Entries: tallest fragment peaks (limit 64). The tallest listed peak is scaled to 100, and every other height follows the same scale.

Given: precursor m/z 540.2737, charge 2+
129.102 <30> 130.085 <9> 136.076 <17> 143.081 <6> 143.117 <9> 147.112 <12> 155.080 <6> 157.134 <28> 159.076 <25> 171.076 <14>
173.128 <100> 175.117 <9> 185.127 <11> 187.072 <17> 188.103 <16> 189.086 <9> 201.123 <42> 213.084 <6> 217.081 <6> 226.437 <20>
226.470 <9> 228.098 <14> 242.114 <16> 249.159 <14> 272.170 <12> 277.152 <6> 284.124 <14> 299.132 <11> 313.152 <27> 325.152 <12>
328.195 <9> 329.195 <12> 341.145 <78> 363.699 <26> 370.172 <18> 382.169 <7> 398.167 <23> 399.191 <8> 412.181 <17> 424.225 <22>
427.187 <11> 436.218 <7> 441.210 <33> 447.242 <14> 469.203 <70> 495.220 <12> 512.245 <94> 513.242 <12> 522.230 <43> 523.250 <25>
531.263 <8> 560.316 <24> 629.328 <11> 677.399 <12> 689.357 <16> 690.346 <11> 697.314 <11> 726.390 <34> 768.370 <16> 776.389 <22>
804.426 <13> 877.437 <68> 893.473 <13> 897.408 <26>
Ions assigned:
- 129.102: y1-18
- 130.085: y1-17
- 147.112: y1
- 159.076: a2
- 187.072: b2
- 436.218: y4
- 447.242: y8^2+
- 531.263: prec-18^2+
- 677.399: y6
- 893.473: y8
Best candidate: DASELKASMK (50%)
Neutral mass: 1078.533 Da

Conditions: organism=Homo sapiens. The study develops injectable hydrogels from decellularized human placental extracellular matrix, with and without tannic acid crosslinking, for wound healing. Proteomics was used to characterise the protein content of the decellularized placental matrix; the runs form no compared groups. Experimental condition: material: decellularized placental extracellular matrix. Proteins were subjected to digestion with trypsin. MS instrument: Orbitrap Exploris 480.